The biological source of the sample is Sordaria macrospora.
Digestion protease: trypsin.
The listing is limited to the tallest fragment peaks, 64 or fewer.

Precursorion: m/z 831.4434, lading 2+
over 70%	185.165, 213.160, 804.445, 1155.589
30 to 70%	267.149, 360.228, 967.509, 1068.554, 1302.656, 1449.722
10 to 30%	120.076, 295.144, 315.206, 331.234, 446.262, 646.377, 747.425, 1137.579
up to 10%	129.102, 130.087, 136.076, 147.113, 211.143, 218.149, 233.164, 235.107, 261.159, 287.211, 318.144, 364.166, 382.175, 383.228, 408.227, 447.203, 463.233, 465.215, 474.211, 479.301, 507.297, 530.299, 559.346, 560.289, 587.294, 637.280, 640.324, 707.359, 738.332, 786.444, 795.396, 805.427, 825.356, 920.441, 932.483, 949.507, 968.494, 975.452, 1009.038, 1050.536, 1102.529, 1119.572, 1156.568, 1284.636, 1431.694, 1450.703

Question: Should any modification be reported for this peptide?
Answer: None to report.

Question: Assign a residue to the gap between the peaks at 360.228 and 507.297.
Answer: Between the peaks lies a gap of 147.069, matching phenylalanine (F), for which the residue mass is 147.068.

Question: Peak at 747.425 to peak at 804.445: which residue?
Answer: A residue mass of 57.021, that of glycine (G), matches the observed gap of 57.020.

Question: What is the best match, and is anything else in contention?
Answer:
#1 VIFFSTYGTSIDLAK | firm

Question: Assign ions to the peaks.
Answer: [(147.113, "y1"), (218.149, "y2"), (331.234, "y3"), (446.262, "y4"), (559.346, "y5"), (646.377, "y6"), (747.425, "y7"), (804.445, "y8"), (967.509, "y9"), (1068.554, "y10"), (1155.589, "y11"), (1302.656, "y12"), (1449.722, "y13"), (213.160, "b2"), (360.228, "b3"), (507.297, "b4"), (129.102, "y1-18"), (130.087, "y1-17"), (949.507, "y9-18"), (1137.579, "y11-18"), (1284.636, "y12-18"), (185.165, "a2"), (479.301, "a4"), (233.164, "internal-IF-28"), (235.107, "internal-FS"), (261.159, "internal-IF"), (267.149, "internal-FF-28"), (295.144, "internal-FF"), (364.166, "internal-FFS-18"), (382.175, "internal-FFS"), (408.227, "internal-IFF"), (136.076, "immonium Y")]

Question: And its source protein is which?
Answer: Guanine nucleotide exchange factor synembryn (SMACR_04831, A0A8S8ZYK4), residues 126 to 140.

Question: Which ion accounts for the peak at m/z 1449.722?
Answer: m/z 1449.722, ion y13, the last 13 residues (FFSTYGTSIDLAK), charge 1+.

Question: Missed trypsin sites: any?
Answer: Missed cleavages: none.

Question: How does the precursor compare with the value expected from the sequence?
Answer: Against the calculated m/z of 831.4429, the error is +0.6 ppm.